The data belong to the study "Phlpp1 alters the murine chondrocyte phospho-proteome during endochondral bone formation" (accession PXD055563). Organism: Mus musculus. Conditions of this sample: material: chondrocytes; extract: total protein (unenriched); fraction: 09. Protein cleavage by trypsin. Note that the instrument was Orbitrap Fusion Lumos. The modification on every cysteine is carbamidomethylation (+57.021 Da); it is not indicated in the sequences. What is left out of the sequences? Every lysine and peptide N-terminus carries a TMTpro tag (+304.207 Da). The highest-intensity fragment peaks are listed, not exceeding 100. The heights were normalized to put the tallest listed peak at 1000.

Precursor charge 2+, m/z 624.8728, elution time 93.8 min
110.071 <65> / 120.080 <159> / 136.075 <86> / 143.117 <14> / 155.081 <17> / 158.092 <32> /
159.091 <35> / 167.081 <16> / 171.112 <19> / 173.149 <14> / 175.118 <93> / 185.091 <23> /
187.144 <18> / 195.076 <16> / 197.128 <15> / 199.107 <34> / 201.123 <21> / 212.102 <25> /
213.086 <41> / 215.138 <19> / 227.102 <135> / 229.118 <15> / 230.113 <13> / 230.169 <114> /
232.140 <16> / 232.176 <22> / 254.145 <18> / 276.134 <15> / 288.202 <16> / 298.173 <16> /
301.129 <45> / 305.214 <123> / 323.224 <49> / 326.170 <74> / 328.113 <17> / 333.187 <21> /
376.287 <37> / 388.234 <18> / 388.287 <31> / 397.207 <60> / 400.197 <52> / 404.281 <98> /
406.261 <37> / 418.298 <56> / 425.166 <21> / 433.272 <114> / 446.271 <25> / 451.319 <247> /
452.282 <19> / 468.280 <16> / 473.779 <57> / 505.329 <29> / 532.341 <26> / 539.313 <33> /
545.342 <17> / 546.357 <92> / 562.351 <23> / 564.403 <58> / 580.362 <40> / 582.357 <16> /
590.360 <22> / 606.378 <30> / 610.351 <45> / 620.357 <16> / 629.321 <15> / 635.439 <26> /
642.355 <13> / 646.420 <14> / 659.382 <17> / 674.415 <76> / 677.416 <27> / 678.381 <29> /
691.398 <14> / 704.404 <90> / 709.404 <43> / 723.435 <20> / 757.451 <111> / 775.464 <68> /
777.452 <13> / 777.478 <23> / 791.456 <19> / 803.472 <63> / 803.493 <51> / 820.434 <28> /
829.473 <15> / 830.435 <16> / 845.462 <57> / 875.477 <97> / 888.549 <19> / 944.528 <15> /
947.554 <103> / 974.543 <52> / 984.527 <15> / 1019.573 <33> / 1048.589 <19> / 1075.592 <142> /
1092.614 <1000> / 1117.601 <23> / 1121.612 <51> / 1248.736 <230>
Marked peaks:
158.092 y1-NH3
159.091 Imm-W
175.118 y1
232.140 y2
305.214 tag ion
333.187 y3
376.287 a1
404.281 b1
446.271 y4
545.342 y5
590.360 b2
642.355 y6-NH3
659.382 y6
704.404 b3
803.472 b4
845.462 y7
1248.736 precursor
ID: VWNVITGR
Probability correct: 0.90
Modifications: only the fixed ones
Monoisotopic mass: 1247.7311 Da
Precursor mass error: -0.0 ppm
Backbone bonds with an ion: 7 of 7
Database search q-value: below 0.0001
Species: Mus musculus
Order taken from the database: none
Likely co-fragmented peptide: QLQTLFQEEK [z=3] - y1 451.319, b2 546.357, y2 580.362, b3 674.415, y3 709.404, b4 775.464, b5 888.549, y5 984.527